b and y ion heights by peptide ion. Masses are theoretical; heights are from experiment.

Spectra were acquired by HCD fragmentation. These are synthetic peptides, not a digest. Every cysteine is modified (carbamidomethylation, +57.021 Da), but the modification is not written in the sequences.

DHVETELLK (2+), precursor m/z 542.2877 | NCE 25
pk 147.113 440 = y1,
pk 253.093 999 = b2,
pk 260.197 210 = y2,
pk 352.162 360 = b3,
pk 373.281 100 = y3,
pk 481.204 100 = b4,
pk 484.774 340 = y8++,
pk 502.324 20 = y4,
pk 582.252 20 = b5,
pk 603.371 90 = y5,
pk 711.294 190 = b6,
pk 732.414 470 = y6,
pk 824.378 310 = b7,
pk 831.482 709 = y7,
pk 937.463 160 = b8

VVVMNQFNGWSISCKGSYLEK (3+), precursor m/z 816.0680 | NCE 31
pk 147.113 512 = y1,
pk 199.144 999 = b2,
pk 276.155 128 = y2,
pk 298.213 333 = b3,
pk 389.239 102 = y3,
pk 552.303 51 = y4,
pk 636.319 102 = y11++,
pk 639.335 51 = y5,
pk 696.356 256 = y6,
pk 729.358 102 = y12++,
pk 757.869 128 = y13++,
pk 814.891 154 = y14++,
pk 824.451 102 = y7,
pk 888.425 230 = y15++,
pk 952.454 51 = y16++,
pk 984.482 128 = y8,
pk 989.487 51 = b9,
pk 1009.475 154 = y17++,
pk 1071.514 384 = y9,
pk 1074.996 102 = y18++,
pk 1124.530 128 = y19++,
pk 1184.598 154 = y10,
pk 1271.630 256 = y11,
pk 1457.709 102 = y12,
pk 1514.731 179 = y13,
pk 1628.774 77 = y14

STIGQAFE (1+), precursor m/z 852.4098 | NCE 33
pk 148.060 192 = y1,
pk 189.087 557 = b2,
pk 295.129 999 = y2,
pk 302.171 154 = b3,
pk 359.193 461 = b4,
pk 366.166 269 = y3,
pk 487.251 423 = b5,
pk 558.288 730 = b6